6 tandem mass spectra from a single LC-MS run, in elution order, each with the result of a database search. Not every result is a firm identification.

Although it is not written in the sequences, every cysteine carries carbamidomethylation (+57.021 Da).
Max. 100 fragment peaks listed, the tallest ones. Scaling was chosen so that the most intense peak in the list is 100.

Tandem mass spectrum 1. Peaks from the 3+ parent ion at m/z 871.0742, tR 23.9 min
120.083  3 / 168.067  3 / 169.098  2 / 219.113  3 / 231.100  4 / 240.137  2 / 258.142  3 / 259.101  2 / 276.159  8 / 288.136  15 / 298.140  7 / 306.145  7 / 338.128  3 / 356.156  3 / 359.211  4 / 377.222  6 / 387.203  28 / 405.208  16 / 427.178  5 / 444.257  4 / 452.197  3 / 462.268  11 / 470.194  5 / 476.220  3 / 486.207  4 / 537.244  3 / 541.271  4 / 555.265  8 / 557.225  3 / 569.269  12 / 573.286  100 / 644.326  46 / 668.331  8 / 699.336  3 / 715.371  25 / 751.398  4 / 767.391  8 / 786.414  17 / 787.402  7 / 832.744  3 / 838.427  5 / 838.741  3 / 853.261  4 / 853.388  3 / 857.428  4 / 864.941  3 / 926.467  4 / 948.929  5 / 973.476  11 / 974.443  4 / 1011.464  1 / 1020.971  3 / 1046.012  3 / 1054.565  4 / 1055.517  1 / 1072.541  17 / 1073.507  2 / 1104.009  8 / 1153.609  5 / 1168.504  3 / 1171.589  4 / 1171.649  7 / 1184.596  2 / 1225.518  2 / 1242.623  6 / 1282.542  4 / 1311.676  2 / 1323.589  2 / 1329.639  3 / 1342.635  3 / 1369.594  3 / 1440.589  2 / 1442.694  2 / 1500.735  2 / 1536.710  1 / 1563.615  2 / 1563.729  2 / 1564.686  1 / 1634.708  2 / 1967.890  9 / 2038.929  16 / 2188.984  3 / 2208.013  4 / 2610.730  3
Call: FASVPSGGGGGVVVASGGGSS(ph)AAAAPAEEK (55%); alternatively FASVPSGGGGGVVVASGGGS(ph)SAAAAPAEEK (45%)
Positional isomers that this scan does not fully resolve.
Peak identities, taking the likeliest candidate:
  120.083 imm. F
  169.098 AP internal
  219.113 b2+
  258.142 y2-H2O+
  276.159 y2+
  288.136 b3-H2O+
  298.140 PAE internal
  306.145 b3+
  356.156 PSGGG internal
  377.222 a4+
  387.203 b4-H2O+
  405.208 b4+
  573.286 y5+
  644.326 y6+
  715.371 y7+
  786.414 y8+
  838.427 precursor-H3PO4+++
  857.428 y9+
  926.467 y10-H3PO4+
  973.476 b12+
  974.443 y23-H2O++
  1072.541 b13+
  1104.009 y26++
  1153.609 b14-H2O+
  1168.504 y12+
  1171.589 b14+
  1225.518 y13+
  1282.542 y14+
  1311.676 b16-H2O+
  1342.635 y16-H3PO4+
  1440.589 y16+
  1500.735 b19+
  1967.890 b24+
  2038.929 b25+
  2188.984 b27-H2O+

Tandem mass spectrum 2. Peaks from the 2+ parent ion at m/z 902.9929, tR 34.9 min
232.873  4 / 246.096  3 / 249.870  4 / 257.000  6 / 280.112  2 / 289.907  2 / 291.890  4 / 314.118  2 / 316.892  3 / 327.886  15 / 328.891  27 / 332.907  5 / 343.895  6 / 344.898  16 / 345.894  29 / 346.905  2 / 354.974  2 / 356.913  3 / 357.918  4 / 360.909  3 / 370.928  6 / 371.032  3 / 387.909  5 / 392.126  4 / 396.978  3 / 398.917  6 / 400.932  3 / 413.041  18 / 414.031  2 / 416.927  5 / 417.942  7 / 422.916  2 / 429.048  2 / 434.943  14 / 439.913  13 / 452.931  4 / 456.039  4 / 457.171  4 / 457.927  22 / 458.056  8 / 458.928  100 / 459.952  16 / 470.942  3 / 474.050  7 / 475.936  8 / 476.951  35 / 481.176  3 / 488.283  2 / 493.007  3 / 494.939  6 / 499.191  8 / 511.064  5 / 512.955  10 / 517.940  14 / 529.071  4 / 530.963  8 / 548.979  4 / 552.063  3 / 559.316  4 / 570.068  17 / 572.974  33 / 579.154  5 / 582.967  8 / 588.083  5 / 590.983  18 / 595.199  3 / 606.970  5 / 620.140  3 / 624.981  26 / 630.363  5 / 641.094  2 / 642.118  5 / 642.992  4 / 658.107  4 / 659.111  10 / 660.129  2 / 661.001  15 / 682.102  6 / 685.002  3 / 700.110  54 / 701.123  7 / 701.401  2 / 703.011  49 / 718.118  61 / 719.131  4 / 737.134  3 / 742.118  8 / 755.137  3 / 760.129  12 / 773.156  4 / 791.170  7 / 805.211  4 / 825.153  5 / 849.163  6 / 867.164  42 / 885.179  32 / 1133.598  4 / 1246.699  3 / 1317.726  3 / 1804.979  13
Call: TTLTAALTM(ox)ALAAAGGGVAK (90%)
Mass error: -2.9 ppm
Share of listed intensity explained: 2%
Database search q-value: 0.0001
Peak identities:
  488.283 y6+
  559.316 b6+
  630.363 y8+
  701.401 y9+
  1133.598 y13+
  1246.699 y14+
  1317.726 b14+

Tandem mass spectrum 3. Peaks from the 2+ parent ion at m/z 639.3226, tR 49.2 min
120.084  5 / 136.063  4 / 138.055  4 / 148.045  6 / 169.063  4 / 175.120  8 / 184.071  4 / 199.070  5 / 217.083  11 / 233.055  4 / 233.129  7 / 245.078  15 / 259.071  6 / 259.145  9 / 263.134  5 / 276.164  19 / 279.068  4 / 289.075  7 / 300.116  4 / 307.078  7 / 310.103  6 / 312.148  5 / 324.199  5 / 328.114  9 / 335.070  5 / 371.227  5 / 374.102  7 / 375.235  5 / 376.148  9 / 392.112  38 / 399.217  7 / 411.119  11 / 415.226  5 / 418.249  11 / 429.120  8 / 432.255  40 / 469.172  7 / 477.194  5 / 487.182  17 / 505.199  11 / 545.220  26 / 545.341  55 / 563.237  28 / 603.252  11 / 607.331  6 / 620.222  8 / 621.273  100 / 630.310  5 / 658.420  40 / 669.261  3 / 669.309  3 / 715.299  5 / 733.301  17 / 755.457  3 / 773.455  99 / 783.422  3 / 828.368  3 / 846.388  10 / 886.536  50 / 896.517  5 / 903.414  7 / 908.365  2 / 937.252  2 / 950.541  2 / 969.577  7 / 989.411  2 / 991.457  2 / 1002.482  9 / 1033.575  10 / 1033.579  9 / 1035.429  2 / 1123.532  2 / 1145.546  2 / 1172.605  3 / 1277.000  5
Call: DEM(ox)IDIIGVTR (99%)
Mass error: -2.1 ppm
Share of listed intensity explained: 59%
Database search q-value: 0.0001
Peak identities:
  175.120 y1+
  217.083 a2+
  245.078 b2+
  259.145 y2-NH3+
  276.164 y2+
  328.114 b3-CH4SO+
  371.227 IGVT internal
  374.102 b3-H2O+
  375.235 y3+
  392.112 b3+
  415.226 y4-NH3+
  432.255 y4+
  487.182 b4-H2O+
  505.199 b4+
  545.341 y5+
  620.222 b5+
  630.310 precursor-H2O++
  658.420 y6+
  669.309 b6-CH4SO+
  715.299 b6-H2O+
  733.301 b6+
  773.455 y7+
  828.368 b7-H2O+
  846.388 b7+
  886.536 y8+
  903.414 b8+
  969.577 y9-CH4SO+
  1002.482 b9+
  1033.575 y9+

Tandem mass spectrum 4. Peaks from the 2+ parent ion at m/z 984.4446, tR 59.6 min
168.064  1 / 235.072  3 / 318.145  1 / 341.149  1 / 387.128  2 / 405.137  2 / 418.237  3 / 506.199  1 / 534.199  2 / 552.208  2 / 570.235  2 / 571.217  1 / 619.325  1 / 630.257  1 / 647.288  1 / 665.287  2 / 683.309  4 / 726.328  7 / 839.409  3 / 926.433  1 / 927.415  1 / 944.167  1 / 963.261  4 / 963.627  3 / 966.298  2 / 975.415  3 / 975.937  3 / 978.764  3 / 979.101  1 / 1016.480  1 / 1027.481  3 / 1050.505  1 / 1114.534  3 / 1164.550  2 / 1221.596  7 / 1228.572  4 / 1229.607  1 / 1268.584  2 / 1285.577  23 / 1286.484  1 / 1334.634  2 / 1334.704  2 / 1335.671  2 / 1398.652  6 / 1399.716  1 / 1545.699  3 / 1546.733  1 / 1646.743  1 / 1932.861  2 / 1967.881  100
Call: M(ox)SSTFIGNSTSIQEM(ox)FR (99%)
Mass error: -0.9 ppm
Share of listed intensity explained: 72%
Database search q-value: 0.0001
Peak identities:
  235.072 b2+
  405.137 b4-H2O+
  552.208 b5-H2O+
  665.287 b6-H2O+
  683.309 b6+
  726.328 y5+
  839.409 y6+
  926.433 y7+
  975.937 precursor-NH3++
  1027.481 y8+
  1114.534 y9+
  1228.572 y10+
  1285.577 y11+
  1398.652 y12+
  1967.881 precursor+

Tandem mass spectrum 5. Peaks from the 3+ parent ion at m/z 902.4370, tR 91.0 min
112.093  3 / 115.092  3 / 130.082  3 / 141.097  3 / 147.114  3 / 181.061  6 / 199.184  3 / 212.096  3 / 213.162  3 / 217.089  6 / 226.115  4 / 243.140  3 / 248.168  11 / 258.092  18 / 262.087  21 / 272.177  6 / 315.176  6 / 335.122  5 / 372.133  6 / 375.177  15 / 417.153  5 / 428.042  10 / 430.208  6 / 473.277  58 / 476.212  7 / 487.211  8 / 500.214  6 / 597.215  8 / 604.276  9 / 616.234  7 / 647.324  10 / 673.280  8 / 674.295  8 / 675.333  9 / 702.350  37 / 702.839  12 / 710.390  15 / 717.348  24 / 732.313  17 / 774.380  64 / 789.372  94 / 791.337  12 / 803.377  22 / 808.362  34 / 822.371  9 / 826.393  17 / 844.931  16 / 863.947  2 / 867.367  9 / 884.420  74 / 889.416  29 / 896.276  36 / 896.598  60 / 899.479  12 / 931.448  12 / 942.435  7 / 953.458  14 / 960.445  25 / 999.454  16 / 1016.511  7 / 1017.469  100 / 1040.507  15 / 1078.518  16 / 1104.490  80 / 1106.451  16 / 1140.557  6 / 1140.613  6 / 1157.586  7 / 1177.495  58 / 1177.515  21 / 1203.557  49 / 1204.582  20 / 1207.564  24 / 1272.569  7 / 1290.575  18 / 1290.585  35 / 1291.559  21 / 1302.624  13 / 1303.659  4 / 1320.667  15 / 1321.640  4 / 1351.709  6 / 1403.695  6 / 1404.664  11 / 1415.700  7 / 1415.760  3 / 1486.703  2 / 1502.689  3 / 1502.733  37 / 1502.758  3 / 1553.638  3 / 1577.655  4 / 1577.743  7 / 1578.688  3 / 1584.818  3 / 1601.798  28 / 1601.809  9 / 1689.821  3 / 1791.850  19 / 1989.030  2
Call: NM(ox)ITGAAQMDGAILVVSGADGPM(ox)PQTK (99%)
Mass error: +0.8 ppm
Share of listed intensity explained: 44%
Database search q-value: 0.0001
Peak identities:
  147.114 y1+
  262.087 b2+
  473.277 y4+
  476.212 b4+
  604.276 b6+
  717.348 y6+
  774.380 y7+
  803.377 b8+
  889.416 y8+
  942.435 y9-H2O+
  960.445 y9+
  999.454 y10-H2O+
  1017.469 y10+
  1078.518 y22-NH3++
  1104.490 y11+
  1106.451 b11+
  1177.495 b12+
  1203.557 y12+
  1272.569 b13-H2O+
  1290.585 b13+
  1302.624 y13+
  1415.700 y14+
  1502.733 b15+
  1601.798 b16+

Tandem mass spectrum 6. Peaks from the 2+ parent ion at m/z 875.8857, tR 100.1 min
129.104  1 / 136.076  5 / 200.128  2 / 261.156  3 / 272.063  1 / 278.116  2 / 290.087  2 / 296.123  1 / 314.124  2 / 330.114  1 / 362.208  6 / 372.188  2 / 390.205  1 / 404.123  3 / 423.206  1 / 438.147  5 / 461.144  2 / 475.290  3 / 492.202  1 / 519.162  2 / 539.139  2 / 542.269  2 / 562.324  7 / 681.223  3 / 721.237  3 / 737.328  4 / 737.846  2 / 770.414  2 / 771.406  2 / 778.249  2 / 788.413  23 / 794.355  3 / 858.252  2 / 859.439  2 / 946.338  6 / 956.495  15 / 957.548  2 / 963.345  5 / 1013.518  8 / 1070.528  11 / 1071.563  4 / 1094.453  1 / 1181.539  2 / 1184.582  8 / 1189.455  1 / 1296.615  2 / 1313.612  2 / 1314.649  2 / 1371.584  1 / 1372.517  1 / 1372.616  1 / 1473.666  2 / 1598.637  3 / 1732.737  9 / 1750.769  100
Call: YNCENGGPAPESLTNK (99%)
Mass error: -3.4 ppm
Share of listed intensity explained: 81%
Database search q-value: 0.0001
Peak identities:
  136.076 imm. Y
  261.156 y2+
  278.116 b2+
  362.208 y3+
  404.123 NCE internal
  438.147 b3+
  461.144 CENG internal
  475.290 y4+
  562.324 y5+
  681.223 b5+
  721.237 b6-NH3+
  737.328 y14++
  770.414 y7-H2O+
  778.249 b7-NH3+
  788.413 y7+
  794.355 y15++
  859.439 y8+
  946.338 b9-NH3+
  956.495 y9+
  963.345 b9+
  1013.518 y10+
  1070.528 y11+
  1184.582 y12+
  1189.455 b11+
  1296.615 y13-NH3+
  1313.612 y13+
  1371.584 b13-H2O+
  1473.666 y14+
  1750.769 precursor+

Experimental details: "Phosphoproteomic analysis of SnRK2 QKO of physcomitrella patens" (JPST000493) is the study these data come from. The study looks for phosphoproteins that act downstream of SnRK2 protein kinases in abscisic acid (ABA) signalling in the moss Physcomitrella patens. Phosphoproteomes of a SnRK2 quadruple knockout mutant were measured by label-free LC-MS/MS, presumably alongside wild type. Recorded for this sample: organism: Physcomitrella patens. Peptides were generated by digestion with trypsin. Measured on TripleTOF 5600.